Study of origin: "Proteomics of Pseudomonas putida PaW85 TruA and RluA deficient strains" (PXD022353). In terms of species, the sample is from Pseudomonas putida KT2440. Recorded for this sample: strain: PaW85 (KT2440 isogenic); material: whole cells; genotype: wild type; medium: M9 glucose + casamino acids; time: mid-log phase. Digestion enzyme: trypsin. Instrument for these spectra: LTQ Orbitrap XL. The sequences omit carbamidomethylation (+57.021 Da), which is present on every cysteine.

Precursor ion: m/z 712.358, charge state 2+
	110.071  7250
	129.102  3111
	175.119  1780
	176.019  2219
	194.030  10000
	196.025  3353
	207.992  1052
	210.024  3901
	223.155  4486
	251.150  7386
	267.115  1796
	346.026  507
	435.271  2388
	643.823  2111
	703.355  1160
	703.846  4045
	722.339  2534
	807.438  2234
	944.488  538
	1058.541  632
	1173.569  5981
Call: HLDNHSVADFIR
Reliability: secure
Theoretical neutral mass: 1422.7004 Da | Share of listed intensity explained: 58% | Backbone bonds with an ion: 7 of 11 | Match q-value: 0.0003 | From protein: Thiosulfate sulfurtransferase GlpE (glpE, Q88QT9) | Protein's organism: Pseudomonas putida
Peaks accounted for: Imm-H = 110.071, y1 = 175.119, a2 = 223.155, b2 = 251.150, y3 = 435.271, y11 2+ = 643.823, precursor-H2O 2+ = 703.355, precursor-NH3 2+ = 703.846, y7 = 807.438, y8 = 944.488, y9 = 1058.541, y10 = 1173.569